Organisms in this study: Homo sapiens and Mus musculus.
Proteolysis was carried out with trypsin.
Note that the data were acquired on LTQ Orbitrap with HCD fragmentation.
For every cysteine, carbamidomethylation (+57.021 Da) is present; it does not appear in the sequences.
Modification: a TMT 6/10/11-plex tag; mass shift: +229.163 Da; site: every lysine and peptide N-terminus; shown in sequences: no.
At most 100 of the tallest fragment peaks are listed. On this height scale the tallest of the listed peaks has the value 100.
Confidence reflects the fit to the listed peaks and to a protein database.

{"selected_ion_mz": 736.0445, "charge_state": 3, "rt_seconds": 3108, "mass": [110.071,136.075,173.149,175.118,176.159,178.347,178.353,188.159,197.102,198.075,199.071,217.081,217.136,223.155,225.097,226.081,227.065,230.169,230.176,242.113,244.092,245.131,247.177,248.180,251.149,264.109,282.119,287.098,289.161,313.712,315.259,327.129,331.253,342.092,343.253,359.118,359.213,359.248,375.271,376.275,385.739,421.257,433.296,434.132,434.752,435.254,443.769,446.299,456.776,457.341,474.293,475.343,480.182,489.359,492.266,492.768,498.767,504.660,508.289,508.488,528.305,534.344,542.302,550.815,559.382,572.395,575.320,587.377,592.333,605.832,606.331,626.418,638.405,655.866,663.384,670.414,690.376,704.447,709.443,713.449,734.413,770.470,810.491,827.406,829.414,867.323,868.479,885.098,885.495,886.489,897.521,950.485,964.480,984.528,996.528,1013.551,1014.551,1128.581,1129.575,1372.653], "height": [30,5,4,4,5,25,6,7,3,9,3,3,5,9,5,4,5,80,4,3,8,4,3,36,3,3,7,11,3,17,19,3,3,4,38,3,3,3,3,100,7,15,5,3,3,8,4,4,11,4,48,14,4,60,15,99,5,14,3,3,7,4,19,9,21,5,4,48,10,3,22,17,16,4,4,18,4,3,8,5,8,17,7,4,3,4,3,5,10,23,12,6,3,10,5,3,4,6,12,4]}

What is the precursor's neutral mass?
Mass (neutral) 2205.112 Da, computed as (m/z − 1.00728) × 3.

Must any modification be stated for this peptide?
Yes, it carries oxidation on M4.

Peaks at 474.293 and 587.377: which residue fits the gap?
The residue mass of leucine or isoleucine (L/I) is 113.084, which matches the gap of 113.084.

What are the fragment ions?
y1 +K at 376.275, y2 +I at 489.359, y3 +H at 626.418, y3^2 at 313.712, y4 +S at 713.449, y5 +G at 770.470, y5^2 at 385.739, y6 +D at 885.495, y7 +Q at 1013.551, y8 +D at 1128.581, b1 +I at 343.253, b2 +M at 474.293, b3 +I at 587.377, b4 +M(+15.99) at 734.413, b6 +TD at 950.485, y1-NH3 at 359.248, y7-NH3 at 996.528, y7-NH3^2 at 498.767, b4-CH4SO at 670.414, b6-CH4SO at 886.489, b7-CH4SO at 1014.551, b8-CH4SO at 1129.575, b10-CH4SO at 1372.653, a1 at 315.259, a2 at 446.299, a3 at 559.382, internal GSH-H2O at 264.109, internal GSH at 282.119, internal DQD at 359.118, immonium H at 110.071, whole tag at 230.169

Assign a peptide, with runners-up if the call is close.
IMIM(+15.99)TDQDQDGSHIK
Confidence: 99%

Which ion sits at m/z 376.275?
m/z 376.275 is assigned as y1, that is, the last residue (K), charge 1+.

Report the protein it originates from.
DNA topoisomerase 2-alpha (TOP2A, P11388, Homo sapiens), residues 536 to 550; it is shared, with other genes numbering 3.

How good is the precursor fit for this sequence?
Taking 736.0465 as the calculated m/z, the error equals -2.7 ppm.

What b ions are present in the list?
b1, b2, b3, b4 and b6.